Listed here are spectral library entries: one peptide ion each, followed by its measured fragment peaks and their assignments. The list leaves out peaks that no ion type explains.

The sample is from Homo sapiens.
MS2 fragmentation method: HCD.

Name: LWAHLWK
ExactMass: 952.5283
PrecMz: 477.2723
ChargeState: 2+
mz_array: [110.072, 129.103, 130.087, 147.113, 159.092, 181.109, 209.104, 223.156, 251.151, 272.177, 300.172, 315.183, 322.189, 333.193, 395.184, 412.218, 437.231, 446.278, 480.274, 508.269, 583.337, 621.349, 654.375, 840.456]
intensity_array: [0.18, 0.15, 0.15, 0.18, 0.35, 0.07, 0.56, 0.09, 0.24, 0.55, 0.33, 0.05, 1.00, 0.40, 0.29, 0.10, 0.07, 0.35, 0.19, 0.38, 0.21, 0.06, 0.66, 0.24]
assignment: ["immonium H", "y_1-H2O", "y_1-NH3", "y_1", "immonium W", "internal AH-CO", "internal AH", "internal HL-CO", "internal HL", "a_2", "b_2", "y_2-H2O", "internal AHL", "y_2", "internal WAH", "y_6-NH3 2+", "internal HLW", "y_3", "a_4", "b_4", "y_4", "b_5", "y_5", "y_6"]
Confidence in the match: confident

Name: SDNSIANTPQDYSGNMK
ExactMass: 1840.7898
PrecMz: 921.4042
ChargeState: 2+
mz_array: [317.111, 386.131, 404.143, 499.216, 536.249, 685.280, 699.314, 814.344, 1039.451, 1140.508, 1254.556, 1307.574, 1325.578]
intensity_array: [0.08, 0.48, 0.32, 0.11, 0.18, 0.08, 0.49, 0.16, 1.00, 0.37, 0.14, 0.13, 0.39]
assignment: ["b_3", "b_4-H2O", "b_4", "b_5-H2O", "y_5", "b_7-NH3", "y_6", "y_7", "y_9", "y_10", "y_11", "y_12-H2O", "y_12"]
Confidence in the match: confident

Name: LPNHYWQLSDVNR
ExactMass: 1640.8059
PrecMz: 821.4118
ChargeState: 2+
mz_array: [110.072, 136.076, 175.120, 273.137, 301.131, 349.164, 388.231, 462.248, 590.294, 597.320, 625.313, 703.375, 831.445, 1017.514, 1180.581, 1317.636]
intensity_array: [0.29, 0.16, 0.13, 0.07, 0.11, 0.08, 0.49, 0.13, 0.31, 0.14, 0.12, 0.41, 0.17, 1.00, 0.69, 0.14]
assignment: ["immonium H", "immonium Y", "y_1", "internal HY-CO", "internal HY", "internal PNH", "y_3", "b_4", "y_5", "a_5", "b_5", "y_6", "y_7", "y_8", "y_9", "y_10"]
Confidence in the match: confident

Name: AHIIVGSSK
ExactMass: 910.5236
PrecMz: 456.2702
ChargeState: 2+
mz_array: [110.072, 129.103, 130.087, 147.113, 181.109, 185.166, 199.181, 209.104, 213.161, 216.135, 223.156, 227.176, 234.146, 251.151, 270.183, 303.168, 304.178, 321.178, 322.189, 357.215, 360.189, 378.200, 420.752, 435.273, 459.258, 477.269, 572.343, 590.353, 685.428, 703.438]
intensity_array: [0.15, 0.10, 0.05, 0.06, 0.19, 0.03, 0.04, 1.00, 0.03, 0.05, 0.08, 0.06, 0.10, 0.07, 0.02, 0.02, 0.05, 0.09, 0.32, 0.02, 0.07, 0.23, 0.11, 0.04, 0.05, 0.26, 0.04, 0.35, 0.05, 0.45]
assignment: ["immonium H", "y_1-H2O", "y_1-NH3", "y_1", "a_2", "internal IV-CO", "internal II-CO", "b_2", "internal IV", "y_2-H2O", "internal HI-CO", "internal II", "y_2", "internal HI", "internal IVG", "y_3-H2O", "b_3-H2O", "y_3", "b_3", "internal IVGS", "y_4-H2O", "y_4", "y_8 2+", "b_4", "y_5-H2O", "y_5", "y_6-H2O", "y_6", "y_7-H2O", "y_7"]
Confidence in the match: confident

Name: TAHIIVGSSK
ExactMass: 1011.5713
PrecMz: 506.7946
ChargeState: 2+
mz_array: [110.072, 129.103, 130.087, 145.098, 147.113, 209.104, 216.135, 223.156, 227.176, 234.146, 251.151, 292.141, 310.152, 321.178, 322.187, 360.189, 364.236, 378.200, 395.242, 411.747, 420.752, 423.237, 456.271, 459.259, 477.269, 497.786, 536.321, 572.342, 590.353, 635.390, 685.426, 703.438, 840.495]
intensity_array: [0.69, 0.20, 0.11, 0.16, 0.14, 0.12, 0.08, 0.43, 0.05, 0.18, 0.40, 0.18, 0.78, 0.11, 0.06, 0.11, 0.08, 0.35, 0.07, 0.07, 0.87, 0.21, 0.06, 0.06, 0.41, 0.05, 0.10, 0.12, 1.00, 0.04, 0.08, 0.73, 0.13]
assignment: ["immonium H", "y_1-H2O", "y_1-NH3", "a_2", "y_1", "internal AH", "y_2-H2O", "internal HI-CO", "internal II", "y_2", "internal HI", "b_3-H2O", "b_3", "y_3", "internal AHI", "y_4-H2O", "internal HII", "y_4", "a_4", "y_8-H2O 2+", "y_8 2+", "b_4", "y_9 2+", "y_5-H2O", "y_5", "parent-H2O 2+", "b_5", "y_6-H2O", "y_6", "b_6", "y_7-H2O", "y_7", "y_8"]
Confidence in the match: confident